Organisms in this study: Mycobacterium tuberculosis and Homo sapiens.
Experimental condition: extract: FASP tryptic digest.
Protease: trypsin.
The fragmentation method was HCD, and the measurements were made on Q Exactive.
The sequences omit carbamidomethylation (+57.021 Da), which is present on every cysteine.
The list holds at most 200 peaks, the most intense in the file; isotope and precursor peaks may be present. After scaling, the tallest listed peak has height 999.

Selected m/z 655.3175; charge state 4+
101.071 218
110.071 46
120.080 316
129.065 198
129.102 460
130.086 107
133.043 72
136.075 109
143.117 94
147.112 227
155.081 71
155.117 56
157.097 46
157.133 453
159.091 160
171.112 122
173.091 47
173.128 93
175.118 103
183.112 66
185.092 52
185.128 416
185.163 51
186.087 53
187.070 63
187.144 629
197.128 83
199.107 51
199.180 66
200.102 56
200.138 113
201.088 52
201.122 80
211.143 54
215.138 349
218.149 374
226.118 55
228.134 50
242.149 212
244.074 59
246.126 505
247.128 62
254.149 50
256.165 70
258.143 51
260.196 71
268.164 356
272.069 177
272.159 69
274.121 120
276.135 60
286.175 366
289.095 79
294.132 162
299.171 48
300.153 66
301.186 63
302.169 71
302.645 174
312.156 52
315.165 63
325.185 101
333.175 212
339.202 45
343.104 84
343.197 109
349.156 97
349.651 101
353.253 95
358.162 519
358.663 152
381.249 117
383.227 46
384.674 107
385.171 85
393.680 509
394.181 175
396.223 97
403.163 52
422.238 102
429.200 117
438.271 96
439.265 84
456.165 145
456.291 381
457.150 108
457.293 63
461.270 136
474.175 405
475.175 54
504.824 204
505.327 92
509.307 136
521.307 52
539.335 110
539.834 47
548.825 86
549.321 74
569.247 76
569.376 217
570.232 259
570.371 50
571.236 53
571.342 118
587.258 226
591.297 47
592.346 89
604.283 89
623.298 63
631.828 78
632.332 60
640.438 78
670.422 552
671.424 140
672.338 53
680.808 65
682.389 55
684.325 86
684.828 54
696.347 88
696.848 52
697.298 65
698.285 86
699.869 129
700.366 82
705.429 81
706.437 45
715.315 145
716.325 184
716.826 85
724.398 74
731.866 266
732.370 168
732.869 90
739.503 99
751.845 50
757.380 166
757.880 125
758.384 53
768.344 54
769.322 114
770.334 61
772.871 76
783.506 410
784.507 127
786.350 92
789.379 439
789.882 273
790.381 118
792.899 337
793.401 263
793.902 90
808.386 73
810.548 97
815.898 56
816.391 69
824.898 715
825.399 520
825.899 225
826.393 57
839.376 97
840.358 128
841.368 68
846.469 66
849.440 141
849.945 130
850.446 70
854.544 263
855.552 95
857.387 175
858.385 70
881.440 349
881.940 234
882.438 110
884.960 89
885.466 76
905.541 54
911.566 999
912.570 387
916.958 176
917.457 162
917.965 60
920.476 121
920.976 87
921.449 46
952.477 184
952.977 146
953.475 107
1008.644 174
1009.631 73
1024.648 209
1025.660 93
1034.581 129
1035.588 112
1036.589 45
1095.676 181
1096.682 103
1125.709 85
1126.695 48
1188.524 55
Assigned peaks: 101.071 a1, 129.102 y1-H2O, 130.086 y1-NH3, 133.043 immonium C(cam), 147.112 y1, 200.138 y2-H2O, 201.122 y2-NH3, 218.149 y2, 256.165 int AAI, 272.069 b2-NH3, 289.095 b2, 299.171 int ANL, 300.153 int IAD, 315.165 y3-H2O, 333.175 y3, 343.104 b3-NH3, 456.165 b4-H2O, 457.150 b4-NH3, 461.270 y4, 474.175 b4, 475.175 b4 13C, 569.247 b5-H2O, 570.232 b5-NH3, 571.236 b5-NH3 13C, 587.258 b5, 631.828 y11^2+, 632.332 y11^2+ 13C, 696.347 y12^2+, 696.848 y12^2+ 13C, 698.285 b6-NH3, 699.869 y13-CH4SO^2+, 700.366 y13-CH4SO^2+ 13C, 715.315 b6, 731.866 y13^2+, 732.370 y13^2+ 13C, 732.869 y13^2+ 13C2, 757.380 y14-CH4SO^2+, 757.880 y14-CH4SO^2+ 13C, 758.384 y14-CH4SO^2+ 13C2, 768.344 b7-H2O, 769.322 b7-NH3, 786.350 b7, 789.379 y14^2+, 789.882 y14^2+ 13C, 790.381 y14^2+ 13C2, 792.899 y15-CH4SO^2+, 793.401 y15-CH4SO^2+ 13C, 793.902 y15-CH4SO^2+ 13C2, 815.898 y15-H2O^2+, 816.391 y15-NH3^2+, 824.898 y15^2+, 825.399 y15^2+ 13C, 825.899 y15^2+ 13C2, 826.393 y15^2+ 13C3, 839.376 b8-H2O, 840.358 b8-NH3, 841.368 b8-NH3 13C, 849.440 y16-CH4SO^2+, 849.945 y16-CH4SO^2+ 13C, 850.446 y16-CH4SO^2+ 13C2, 857.387 b8, 858.385 b8 13C, 881.440 y16^2+, 881.940 y16^2+ 13C, 882.438 y16^2+ 13C2, 884.960 y17-CH4SO^2+, 885.466 y17-CH4SO^2+ 13C, 916.958 y17^2+, 917.457 y17^2+ 13C, 917.965 y17^2+ 13C2, 920.476 y18-CH4SO^2+, 920.976 y18-CH4SO^2+ 13C, 952.477 y18^2+, 952.977 y18^2+ 13C, 953.475 y18^2+ 13C2
Best candidate: QCANLQAAIADAEQRGEM(+15.99)ALKDAK
Probability correct: 99%
Next best: nothing close
Mods: oxidation on M18
Molecular formula: C106H180N34O39S2
Bond coverage: 15 of 23
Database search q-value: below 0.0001
Order taken from the database: Q1-C2, A3-N4, Q14-L20